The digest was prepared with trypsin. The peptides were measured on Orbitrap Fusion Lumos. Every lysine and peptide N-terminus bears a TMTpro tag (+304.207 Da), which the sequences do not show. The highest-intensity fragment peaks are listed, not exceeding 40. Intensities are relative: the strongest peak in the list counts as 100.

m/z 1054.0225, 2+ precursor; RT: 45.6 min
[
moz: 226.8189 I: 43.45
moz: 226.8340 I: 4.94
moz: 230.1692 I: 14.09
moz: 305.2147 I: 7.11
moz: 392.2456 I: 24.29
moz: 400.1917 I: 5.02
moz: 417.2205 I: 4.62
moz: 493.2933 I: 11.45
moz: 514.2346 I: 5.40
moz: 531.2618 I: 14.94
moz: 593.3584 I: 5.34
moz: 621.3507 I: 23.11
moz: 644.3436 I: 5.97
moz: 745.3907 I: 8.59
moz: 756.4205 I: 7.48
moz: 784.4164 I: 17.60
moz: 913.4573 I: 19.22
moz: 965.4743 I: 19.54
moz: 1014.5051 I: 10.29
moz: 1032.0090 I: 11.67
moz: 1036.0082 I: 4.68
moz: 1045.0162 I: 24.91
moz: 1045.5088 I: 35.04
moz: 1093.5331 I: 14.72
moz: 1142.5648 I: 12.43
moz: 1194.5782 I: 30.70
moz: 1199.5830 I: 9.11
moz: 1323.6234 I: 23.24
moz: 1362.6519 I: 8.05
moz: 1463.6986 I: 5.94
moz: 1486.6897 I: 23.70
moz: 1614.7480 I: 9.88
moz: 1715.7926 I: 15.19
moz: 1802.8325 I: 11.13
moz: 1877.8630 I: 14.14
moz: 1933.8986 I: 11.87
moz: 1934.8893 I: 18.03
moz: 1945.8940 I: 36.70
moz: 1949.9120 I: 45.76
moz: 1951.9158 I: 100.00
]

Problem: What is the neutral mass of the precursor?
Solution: A neutral mass of 2106.030 Da follows from (m/z − 1.00728) × 2.

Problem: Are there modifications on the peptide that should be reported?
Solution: No reportable modification.

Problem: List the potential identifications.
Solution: STQYETQGYTINNAGR (near certain, 99%)

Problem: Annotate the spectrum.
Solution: y4 at 417.22, y5 +N at 531.26, y6 +I at 644.34, y7 +T at 745.39, y9 +GY at 965.47, y10 +Q at 1093.53, y11 +T at 1194.58, y12 +E at 1323.62, y13 +Y at 1486.69, y14 +Q at 1614.75, y15 +T at 1715.79, b1 +S at 392.25, b2 +T at 493.29, b3 +Q at 621.35, b4 +Y at 784.42, b5 +E at 913.46, b6 +T at 1014.51, b7 +Q at 1142.56, b8 +G at 1199.58, b9 +Y at 1362.65, b10 +T at 1463.70, y4-NH3 at 400.19, y5-NH3 at 514.23, a3 at 593.36, a4 at 756.42, parent-H2O²⁺ at 1045.02, parent-NH3²⁺ at 1045.51, whole tag at 305.21

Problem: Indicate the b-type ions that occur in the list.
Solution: b1, b2, b3, b4, b5, b6, b7, b8, b9 and b10.